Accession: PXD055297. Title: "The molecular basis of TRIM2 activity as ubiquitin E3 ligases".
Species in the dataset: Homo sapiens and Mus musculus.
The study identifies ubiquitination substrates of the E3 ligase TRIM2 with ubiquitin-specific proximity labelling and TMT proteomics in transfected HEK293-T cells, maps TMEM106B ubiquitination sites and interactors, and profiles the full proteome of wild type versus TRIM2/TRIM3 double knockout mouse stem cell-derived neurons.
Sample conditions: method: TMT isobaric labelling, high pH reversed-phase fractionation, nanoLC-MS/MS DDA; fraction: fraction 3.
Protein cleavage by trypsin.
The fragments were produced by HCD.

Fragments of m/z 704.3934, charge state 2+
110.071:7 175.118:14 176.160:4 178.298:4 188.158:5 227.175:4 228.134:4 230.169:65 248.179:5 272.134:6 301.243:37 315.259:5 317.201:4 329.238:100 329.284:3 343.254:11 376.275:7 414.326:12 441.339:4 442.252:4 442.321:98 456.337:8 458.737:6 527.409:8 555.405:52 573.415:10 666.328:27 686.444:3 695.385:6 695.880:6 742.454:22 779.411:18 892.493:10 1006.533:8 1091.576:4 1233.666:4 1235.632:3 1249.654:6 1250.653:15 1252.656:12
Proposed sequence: (tmt)-SSFDLLNLNR
Conf.: high, 99%
Chemical formula: C59[13C]4H103N16[15N]O19
Calculated mass: 1406.7721 Da
Share of listed intensity explained: 31%
Cleavages seen: 6 of 9
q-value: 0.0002
Precursor neutral mass: 1406.772 Da
Residues whose order the peaks leave open: S2-D4, L8-N9
Annotated peaks:
  230.17 cleaved tag
  666.33 b4
  742.45 y6
  779.41 b5
  175.12 y1
  892.49 b6
  1006.53 b7
  695.88 precursor-NH3++
  272.13 y2-NH3
  695.39 precursor-H2O++
  317.20 b1
  1091.58 y9
  1233.67 b9